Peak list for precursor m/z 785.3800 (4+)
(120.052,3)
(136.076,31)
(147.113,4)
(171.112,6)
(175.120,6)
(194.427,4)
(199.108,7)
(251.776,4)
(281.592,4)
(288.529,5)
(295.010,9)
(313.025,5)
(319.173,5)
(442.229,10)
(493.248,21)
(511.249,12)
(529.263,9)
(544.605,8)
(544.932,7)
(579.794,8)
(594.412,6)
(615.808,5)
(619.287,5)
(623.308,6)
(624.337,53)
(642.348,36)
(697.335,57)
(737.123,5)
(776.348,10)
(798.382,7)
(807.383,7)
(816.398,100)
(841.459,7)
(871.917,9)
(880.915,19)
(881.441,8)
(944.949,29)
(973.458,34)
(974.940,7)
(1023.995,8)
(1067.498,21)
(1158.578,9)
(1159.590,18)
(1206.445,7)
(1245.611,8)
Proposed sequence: [Acetyl]-NSLSSLPTYSTGGAEPTTSSPGGHLPSHGSGR (prob. 0.90)
PTMs: acetylation on the N-terminus
Calculated monoisotopic mass: 3137.4650 Da
Mass error: +8.2 ppm
Matched intensity: 58%
Cleavages seen: 11 of 31
Source protein: Leucine zipper putative tumor suppressor 2 (LZTS2, Q9BRK4)
Protein positions: 223-254
Residues whose order the peaks leave open: N1-Y9, G13-A14, P16-S19, P21-L25, P26-G29, S30-G31
Peak identities:
* 175.120 = y1
* 319.173 = y3
* 697.335 = y7
* 1158.578 = y12
* 579.794 = y12²⁺
* 1245.611 = y13
* 623.308 = y13²⁺
* 816.398 = y17²⁺
* 544.605 = y17³⁺
* 880.915 = y18²⁺
* 944.949 = y20²⁺
* 973.458 = y21²⁺
* 1023.995 = y22²⁺
* 1067.498 = y23²⁺
* 807.383 = y17-H2O²⁺
* 871.917 = y18-H2O²⁺
* 171.112 = internal-PT-CO
* 199.108 = internal-PT
* 136.076 = imm. Y

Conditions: The sample comes from Homo sapiens. Cleavage enzyme: trypsin. Precursors were fragmented using HCD.